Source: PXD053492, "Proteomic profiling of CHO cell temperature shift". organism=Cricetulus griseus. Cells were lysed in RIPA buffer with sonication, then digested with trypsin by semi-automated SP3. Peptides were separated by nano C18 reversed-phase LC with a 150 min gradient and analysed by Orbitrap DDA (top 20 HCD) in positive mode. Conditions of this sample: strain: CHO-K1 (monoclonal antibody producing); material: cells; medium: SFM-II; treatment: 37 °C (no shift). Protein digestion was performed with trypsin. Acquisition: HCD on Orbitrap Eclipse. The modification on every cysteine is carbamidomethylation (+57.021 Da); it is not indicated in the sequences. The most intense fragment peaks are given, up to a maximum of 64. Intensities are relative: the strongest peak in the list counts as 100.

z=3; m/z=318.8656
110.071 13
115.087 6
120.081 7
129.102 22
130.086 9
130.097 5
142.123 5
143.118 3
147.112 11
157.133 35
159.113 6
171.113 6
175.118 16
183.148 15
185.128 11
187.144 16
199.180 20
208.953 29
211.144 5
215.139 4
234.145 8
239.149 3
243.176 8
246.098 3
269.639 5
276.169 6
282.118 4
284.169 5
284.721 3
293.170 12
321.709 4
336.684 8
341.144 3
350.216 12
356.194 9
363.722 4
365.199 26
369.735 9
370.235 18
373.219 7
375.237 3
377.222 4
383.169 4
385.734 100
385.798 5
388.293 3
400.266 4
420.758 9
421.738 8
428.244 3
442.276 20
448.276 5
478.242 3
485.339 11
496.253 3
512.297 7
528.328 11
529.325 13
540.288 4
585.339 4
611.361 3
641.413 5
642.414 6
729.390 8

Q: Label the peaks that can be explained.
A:
y1 +R: 175.118
y2 +T: 276.169
y3 +P: 373.219
y4 +R: 529.325
y6++ +AV: 350.216
y7++ +A: 385.734
y8++ +L: 442.276
b2 +AL: 185.128
y3-NH3: 356.194
y4-NH3: 512.297
y5-NH3: 611.361
y7-NH3++: 377.222
a2: 157.133

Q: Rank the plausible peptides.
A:
#1 ALAAVRPTR (almost certain, 99%)

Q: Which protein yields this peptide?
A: GAS2-like protein 1 (I79_012508, G3HP06), residues 75 to 83 (shared; other genes: 2).

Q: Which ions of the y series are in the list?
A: y1, y2, y3, y4, y6, y7 and y8.

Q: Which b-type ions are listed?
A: b2.

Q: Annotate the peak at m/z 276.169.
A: The ion at m/z 276.169 is y2, corresponding to the last 2 residues (TR), charge 1+.